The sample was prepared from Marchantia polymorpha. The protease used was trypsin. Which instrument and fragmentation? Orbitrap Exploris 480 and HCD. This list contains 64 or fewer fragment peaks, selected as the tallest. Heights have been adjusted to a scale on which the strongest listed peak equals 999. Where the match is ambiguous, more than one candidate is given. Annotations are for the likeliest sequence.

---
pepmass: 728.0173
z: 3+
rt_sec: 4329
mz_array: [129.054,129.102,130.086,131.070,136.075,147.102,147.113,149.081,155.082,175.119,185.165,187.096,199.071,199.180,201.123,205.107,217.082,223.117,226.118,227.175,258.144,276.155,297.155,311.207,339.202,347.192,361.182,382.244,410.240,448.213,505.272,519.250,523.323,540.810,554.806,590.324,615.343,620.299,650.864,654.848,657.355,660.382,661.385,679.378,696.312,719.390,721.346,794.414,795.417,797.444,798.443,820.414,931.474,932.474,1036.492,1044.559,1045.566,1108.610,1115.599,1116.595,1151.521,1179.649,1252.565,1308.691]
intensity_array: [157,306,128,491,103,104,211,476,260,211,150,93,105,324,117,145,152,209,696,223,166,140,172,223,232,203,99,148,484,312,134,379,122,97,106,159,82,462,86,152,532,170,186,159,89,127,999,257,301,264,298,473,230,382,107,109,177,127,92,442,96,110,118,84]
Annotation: 721.346 [y7] | 820.414 [y8] | 620.299 [y6] | 519.250 [y5] | 199.180 [a2] | 448.213 [y4] | 227.175 [b2] | 175.119 [y1] | 1252.565 [y12] | 1036.492 [y10] | 361.182 [y3] | 1151.521 [y11]
Peptide: ILESTVESATDSEVTTASGER 0.99
Modifications: none
Formula: C88H148N24O40
Calculated monoisotopic mass: 2181.0285 Da
Bonds covered: 11 of 20
From protein: FAD/NAD(P)-binding domain-containing protein (AXG93_3833s1250, A0A176VN79)
Position in protein: 71-91
Protein's organism: Marchantia polymorpha